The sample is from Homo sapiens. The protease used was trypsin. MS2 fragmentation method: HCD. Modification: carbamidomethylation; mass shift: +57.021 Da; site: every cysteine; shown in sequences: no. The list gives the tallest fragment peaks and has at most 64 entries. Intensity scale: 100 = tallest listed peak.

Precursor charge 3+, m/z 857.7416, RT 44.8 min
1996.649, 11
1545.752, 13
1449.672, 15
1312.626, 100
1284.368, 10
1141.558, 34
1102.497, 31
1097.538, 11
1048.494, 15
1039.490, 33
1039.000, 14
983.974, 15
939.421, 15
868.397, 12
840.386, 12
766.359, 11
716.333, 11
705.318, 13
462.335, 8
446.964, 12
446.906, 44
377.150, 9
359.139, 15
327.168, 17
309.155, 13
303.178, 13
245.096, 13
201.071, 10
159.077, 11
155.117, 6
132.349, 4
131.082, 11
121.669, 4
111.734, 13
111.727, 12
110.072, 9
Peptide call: SAMSVQSSLVMHPIYAYGSEEQR isolated at M+1
Probability correct: 90%
Monoisotopic mass: 2569.1941 Da | Cleavages seen: 8 of 22 | Protein match: Glutaryl-CoA dehydrogenase, mitochondrial (GCDH, Q92947) | Order not fixed by the main ion series: S1-A2, M3-S4, V5-Q6, S7-M11, P13-Y15, A16-Y17, G18-E21, Q22-R23
Matched peaks: 110.072 imm(H), 131.082 a2, 159.077 b2, 303.178 y2, 359.139 b4-H2O, 377.150 b4, 705.318 y6, 716.333 y12-H2O++, 939.421 y8, 983.974 y17++, 1039.000 y18-H2O++, 1039.490 y18-NH3++, 1097.538 y19++, 1312.626 y11, 1449.672 y12